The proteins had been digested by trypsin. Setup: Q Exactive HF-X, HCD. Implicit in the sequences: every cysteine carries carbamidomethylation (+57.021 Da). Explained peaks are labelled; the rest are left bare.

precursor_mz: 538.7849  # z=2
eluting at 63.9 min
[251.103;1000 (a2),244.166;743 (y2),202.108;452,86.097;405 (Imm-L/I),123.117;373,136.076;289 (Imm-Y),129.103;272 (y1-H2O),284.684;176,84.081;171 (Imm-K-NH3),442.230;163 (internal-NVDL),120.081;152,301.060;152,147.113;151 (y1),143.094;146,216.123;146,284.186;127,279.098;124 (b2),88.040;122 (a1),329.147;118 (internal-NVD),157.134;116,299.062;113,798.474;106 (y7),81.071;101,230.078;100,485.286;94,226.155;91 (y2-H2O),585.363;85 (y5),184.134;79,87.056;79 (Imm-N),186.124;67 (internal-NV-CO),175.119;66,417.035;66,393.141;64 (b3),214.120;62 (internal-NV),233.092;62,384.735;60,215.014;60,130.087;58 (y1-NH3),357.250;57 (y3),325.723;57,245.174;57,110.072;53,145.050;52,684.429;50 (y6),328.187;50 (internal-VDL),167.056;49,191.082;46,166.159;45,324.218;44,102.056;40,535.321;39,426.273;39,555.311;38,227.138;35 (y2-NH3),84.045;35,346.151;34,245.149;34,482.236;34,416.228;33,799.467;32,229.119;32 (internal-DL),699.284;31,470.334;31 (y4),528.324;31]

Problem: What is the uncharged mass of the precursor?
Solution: The calculation (m/z − 1.00728) × 2 returns 1075.555 Da.

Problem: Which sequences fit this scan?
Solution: DYNVDLIPK (high, 99%)

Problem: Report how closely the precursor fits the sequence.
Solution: The expected m/z is 538.7848, making the error +0.3 ppm.

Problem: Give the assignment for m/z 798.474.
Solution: The peak at m/z 798.474 comes from y7, that is, the last 7 residues (NVDLIPK), charge 1+.

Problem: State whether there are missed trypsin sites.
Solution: Missed cleavages: none.